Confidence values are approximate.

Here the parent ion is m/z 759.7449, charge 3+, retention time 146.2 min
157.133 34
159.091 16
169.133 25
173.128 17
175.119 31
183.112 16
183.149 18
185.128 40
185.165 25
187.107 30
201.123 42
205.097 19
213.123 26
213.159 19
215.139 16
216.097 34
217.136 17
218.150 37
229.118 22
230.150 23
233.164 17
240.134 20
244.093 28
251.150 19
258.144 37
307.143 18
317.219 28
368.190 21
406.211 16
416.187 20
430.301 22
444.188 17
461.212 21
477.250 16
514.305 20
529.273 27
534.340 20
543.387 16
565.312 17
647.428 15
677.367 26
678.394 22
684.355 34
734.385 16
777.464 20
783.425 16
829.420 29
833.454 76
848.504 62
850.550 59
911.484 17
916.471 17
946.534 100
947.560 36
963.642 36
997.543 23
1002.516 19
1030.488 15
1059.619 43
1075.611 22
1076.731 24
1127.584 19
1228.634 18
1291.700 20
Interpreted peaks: y_2-NH3 (201.123), y_2 (218.150), a_2 (230.150), b_2-H2O (240.134), b_2 (258.144), y_3 (317.219), b_3-H2O (368.190), y_4 (430.301), y_5 (543.387), y_8 (850.550), y_9 (963.642)
Peptide call: (cam)-ISQAEEDDQQLLGHLLLVAK (35%)
Neutral mass: 2276.213 Da

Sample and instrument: Sample origin: Mus musculus. Experimental condition: genotype: wild type. The proteins had been digested by trypsin. Instrument used: Q Exactive Plus. Fragmentation used: HCD.